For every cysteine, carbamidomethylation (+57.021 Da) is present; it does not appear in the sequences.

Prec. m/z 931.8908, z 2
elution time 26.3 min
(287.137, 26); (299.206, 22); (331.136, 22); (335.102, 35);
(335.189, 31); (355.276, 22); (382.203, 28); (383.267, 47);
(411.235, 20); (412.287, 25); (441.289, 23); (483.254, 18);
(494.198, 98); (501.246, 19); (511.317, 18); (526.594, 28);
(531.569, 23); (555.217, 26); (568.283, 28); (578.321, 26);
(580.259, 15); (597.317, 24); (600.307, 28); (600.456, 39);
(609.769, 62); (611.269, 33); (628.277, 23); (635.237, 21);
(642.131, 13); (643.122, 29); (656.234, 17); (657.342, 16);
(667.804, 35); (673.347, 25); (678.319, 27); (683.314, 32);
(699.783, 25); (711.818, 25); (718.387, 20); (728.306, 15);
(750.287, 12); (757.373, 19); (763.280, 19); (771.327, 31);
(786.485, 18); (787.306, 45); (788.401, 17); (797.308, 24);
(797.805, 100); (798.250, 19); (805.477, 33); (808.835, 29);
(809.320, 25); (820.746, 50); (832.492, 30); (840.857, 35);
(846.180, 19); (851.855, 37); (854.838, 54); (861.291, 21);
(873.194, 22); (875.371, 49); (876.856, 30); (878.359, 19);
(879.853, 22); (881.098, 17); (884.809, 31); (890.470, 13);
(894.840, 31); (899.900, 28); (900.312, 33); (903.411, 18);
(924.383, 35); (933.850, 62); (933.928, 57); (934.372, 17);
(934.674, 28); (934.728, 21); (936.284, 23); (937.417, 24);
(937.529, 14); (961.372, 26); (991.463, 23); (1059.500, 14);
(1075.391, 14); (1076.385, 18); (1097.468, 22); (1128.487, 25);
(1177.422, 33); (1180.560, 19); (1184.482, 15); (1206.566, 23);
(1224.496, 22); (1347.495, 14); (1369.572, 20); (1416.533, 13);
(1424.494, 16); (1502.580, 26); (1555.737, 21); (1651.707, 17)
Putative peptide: not identified
Observed mass: 1861.767 Da

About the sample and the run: Sample details: organism: Macaca fascicularis; material: sperm. The proteins underwent trypsin digestion. The mass spectrometer was timsTOF Pro.